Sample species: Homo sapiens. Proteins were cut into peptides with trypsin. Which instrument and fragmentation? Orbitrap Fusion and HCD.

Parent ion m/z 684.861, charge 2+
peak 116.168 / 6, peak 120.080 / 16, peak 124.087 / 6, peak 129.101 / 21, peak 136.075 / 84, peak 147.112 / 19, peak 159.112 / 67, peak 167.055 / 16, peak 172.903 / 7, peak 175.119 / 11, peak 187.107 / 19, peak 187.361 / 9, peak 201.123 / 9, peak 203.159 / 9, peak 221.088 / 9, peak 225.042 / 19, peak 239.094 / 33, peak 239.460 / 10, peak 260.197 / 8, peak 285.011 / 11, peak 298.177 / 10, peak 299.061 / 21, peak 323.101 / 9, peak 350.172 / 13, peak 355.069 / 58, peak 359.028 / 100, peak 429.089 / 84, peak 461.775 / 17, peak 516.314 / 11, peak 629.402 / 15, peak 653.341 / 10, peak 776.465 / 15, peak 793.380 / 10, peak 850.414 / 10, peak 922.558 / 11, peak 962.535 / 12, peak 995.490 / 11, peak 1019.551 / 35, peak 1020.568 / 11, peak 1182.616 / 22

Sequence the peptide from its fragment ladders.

For precursor m/z 684.861 and charge 2+: neutral mass 1367.707 Da.

y series, read from the C-terminus, beginning at water plus a proton (19.018):
y1 147.112: +128.094 = K
y2 260.197: +113.085 = L/I
y4 516.314: +256.117 = a mass that would fit Q + Q
y5 629.402: +113.088 = L/I
y6 776.465: +147.063 = F
y? 962.535: +186.070 = a gap that fits W, or A + D, or E + G (order open)
y? 1019.551: +57.016 = G
y? 1182.616: +163.065 = Y
Mass difference, last y ion to MH+: 186.10 = a gap that fits W, or S + V (order open)

b ions read from the N-terminal end; the starting point is a proton (1.007):
b2 187.107: +186.100 = a gap that fits S + V (order open)
b3 350.172: +163.065 = Y

The steps fix [gap 186.100]YG[gap 186.070]FL[gap 256.117]LK, where a mass stands for residues that they leave open. Leu and Ile weigh the same, so both are written L.

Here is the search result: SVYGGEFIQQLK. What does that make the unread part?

186.100 = SV (calculated 186.100)
186.070 = GE (calculated 186.064)
256.117 = QQ (calculated 256.117)
The peptide's calculated mass is 1367.709 Da.

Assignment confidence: 99%
Fragment ions:
* 120.080 = immonium F
* 129.101 = y1-H2O
* 136.075 = immonium Y
* 147.112 = y1
* 159.112 = a2
* 187.107 = b2
* 260.197 = y2
* 350.172 = b3
* 516.314 = y4
* 629.402 = y5
* 776.465 = y6
* 962.535 = y8
* 1019.551 = y9
* 1182.616 = y10